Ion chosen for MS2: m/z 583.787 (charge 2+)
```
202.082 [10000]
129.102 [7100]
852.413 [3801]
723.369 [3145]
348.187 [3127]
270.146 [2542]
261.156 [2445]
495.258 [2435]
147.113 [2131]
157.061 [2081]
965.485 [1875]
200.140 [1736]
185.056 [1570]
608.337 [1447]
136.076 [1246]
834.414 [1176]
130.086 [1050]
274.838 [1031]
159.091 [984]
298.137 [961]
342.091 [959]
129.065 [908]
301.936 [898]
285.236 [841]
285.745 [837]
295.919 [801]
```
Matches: {"SNIEDIFSNK": "99%"}
PTMs: none
Elemental formula: C50H79N13O19
Bonds covered: 8 of 9
Observed mass: 1165.559 Da
Residues whose order the peaks leave open: S1-N2
Annotation:
```
202.082 [10000] [b2]
129.102 [7100] [y1-H2O]
852.413 [3801] [y7]
723.369 [3145] [y6]
348.187 [3127] [y3]
270.146 [2542] [unknown]
261.156 [2445] [y2]
495.258 [2435] [y4]
147.113 [2131] [y1]
157.061 [2081] [unknown]
965.485 [1875] [y8]
200.140 [1736] [unknown]
185.056 [1570] [b2-NH3]
608.337 [1447] [y5]
136.076 [1246] [unknown]
834.414 [1176] [y7-H2O]
130.086 [1050] [y1-NH3]
274.838 [1031] [unknown]
159.091 [984] [unknown]
298.137 [961] [b3-NH3]
342.091 [959] [unknown]
129.065 [908] [unknown]
301.936 [898] [unknown]
285.236 [841] [unknown]
285.745 [837] [unknown]
295.919 [801] [unknown]
```

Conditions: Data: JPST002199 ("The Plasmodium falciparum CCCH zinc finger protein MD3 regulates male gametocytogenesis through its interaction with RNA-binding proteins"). Proteolytic enzyme: trypsin. The data were collected using HCD fragmentation.